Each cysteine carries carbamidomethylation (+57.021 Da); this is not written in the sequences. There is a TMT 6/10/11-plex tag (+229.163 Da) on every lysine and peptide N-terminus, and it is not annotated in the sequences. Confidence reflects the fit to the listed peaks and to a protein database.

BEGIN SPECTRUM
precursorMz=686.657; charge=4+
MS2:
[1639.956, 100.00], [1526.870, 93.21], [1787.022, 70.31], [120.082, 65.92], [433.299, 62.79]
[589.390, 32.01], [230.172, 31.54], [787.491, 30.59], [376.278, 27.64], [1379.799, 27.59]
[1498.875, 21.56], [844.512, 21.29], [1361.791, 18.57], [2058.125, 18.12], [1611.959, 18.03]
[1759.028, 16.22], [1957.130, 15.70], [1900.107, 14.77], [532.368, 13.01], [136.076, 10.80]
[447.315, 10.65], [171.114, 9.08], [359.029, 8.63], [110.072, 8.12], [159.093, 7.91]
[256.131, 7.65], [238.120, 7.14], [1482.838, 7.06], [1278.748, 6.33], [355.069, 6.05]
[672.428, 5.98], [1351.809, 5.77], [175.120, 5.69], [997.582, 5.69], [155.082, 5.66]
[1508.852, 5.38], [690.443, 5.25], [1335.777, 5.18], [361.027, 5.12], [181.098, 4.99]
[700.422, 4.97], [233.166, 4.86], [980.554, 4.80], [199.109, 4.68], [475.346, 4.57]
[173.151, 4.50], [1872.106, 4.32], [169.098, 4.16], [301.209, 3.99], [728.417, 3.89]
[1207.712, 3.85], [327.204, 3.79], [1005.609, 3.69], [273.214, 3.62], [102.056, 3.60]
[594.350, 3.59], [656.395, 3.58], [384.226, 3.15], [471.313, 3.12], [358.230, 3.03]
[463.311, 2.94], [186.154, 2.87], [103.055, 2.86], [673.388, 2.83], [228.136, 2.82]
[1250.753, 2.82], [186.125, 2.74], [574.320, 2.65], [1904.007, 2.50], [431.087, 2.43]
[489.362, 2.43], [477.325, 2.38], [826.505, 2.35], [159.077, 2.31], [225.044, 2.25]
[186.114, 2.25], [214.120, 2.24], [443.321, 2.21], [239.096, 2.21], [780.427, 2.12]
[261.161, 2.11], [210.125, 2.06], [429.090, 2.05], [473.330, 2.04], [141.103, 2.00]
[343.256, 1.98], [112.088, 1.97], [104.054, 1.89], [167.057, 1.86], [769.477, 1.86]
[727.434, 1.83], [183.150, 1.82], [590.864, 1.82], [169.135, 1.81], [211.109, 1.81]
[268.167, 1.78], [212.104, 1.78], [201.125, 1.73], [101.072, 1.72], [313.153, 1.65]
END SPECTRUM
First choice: AGLGQANRPIATFLFLGPTGVGK
How sure: secure
Mods: only the fixed ones; Chemical formula: C121[13C]8H209N31[15N]2O32; Calculated monoisotopic mass: 2742.5950 Da; Matched intensity: 81%; Cleavages seen: 19 of 22; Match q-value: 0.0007; Measured neutral mass: 2742.599 Da; Residues the ladder does not order: G4-Q5, N7-R8, P9-I10
Peak labels: immonium Q 101.072, immonium R-NH3 112.088, immonium F 120.082, int(GP) 155.082, int(TG) 159.077, int(GL) 171.114, int(PT-H2O) 181.098, int(PT) 199.109, int(GVG) 214.120, int(GLG) 228.136, tag ion 230.172, int(FL-CO) 233.166, int(GPT-H2O) 238.120, int(GPT) 256.131, int(FL) 261.161, int(LGP) 268.167, a1 273.214, b1 301.209, int(GPTG) 313.153, b2 358.230, y1 376.278, y2 433.299, a3 443.321, b3 471.313, y3 532.368, y4 589.390, b5 656.395, y5-H2O 672.428, y5 690.443, b6 727.434, y6-H2O 769.477, y6 787.491, y7-H2O 826.505, y7 844.512, b8-NH3 980.554, b8 997.582, b10 1207.712, a11 1250.753, b11 1278.748, a12 1351.809, b12-H2O 1361.791, b12 1379.799, a13 1498.875, b13-H2O 1508.852, b13 1526.870, a14 1611.959, b14 1639.956, a15 1759.028, b15 1787.022, a16 1872.106, b16 1900.107, b17 1957.130

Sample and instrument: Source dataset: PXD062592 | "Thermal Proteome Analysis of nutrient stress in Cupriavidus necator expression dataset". The biological material was derived from Cupriavidus necator H16. Recorded for this sample: strain: H16; material: cells. Protease used: trypsin. The experiment used Q Exactive as its mass spectrometer. These are deconvoluted peaks, so an ion of higher charge, the precursor included, can appear at its 1+ m/z.